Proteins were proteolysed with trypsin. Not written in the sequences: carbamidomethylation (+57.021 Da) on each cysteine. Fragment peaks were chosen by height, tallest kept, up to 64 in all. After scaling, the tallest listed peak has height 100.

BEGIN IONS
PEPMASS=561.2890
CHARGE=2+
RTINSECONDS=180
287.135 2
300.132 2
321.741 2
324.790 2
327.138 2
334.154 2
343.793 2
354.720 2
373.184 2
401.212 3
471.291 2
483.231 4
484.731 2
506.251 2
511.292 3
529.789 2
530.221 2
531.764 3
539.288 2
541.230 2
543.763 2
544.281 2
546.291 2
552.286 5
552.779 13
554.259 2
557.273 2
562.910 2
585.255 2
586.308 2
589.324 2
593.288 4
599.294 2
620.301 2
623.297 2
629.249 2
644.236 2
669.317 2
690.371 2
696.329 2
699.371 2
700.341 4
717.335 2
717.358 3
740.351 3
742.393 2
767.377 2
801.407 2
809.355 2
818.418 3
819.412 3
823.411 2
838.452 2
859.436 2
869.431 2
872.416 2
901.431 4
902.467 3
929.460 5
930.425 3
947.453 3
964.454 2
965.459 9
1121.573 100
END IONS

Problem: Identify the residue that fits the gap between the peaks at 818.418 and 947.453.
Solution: The match is glutamate (E): gap 129.035, residue mass 129.043.

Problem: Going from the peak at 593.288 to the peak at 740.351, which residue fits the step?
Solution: Gap: 147.063 | Match: phenylalanine (F) | Residue mass: 147.068

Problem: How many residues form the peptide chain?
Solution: 9 residues.

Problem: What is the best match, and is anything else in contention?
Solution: RPQFSTTER [very high]

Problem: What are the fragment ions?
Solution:
287.135 y2-NH3
373.184 int. PQF
483.231 y8++
506.251 y4
552.286 prec-H2O++
552.779 prec-NH3++
593.288 y5
599.294 b5-NH3
700.341 b6-NH3
717.358 b6
740.351 y6
818.418 b7
929.460 b8-H2O
930.425 b8-NH3
947.453 b8
965.459 y8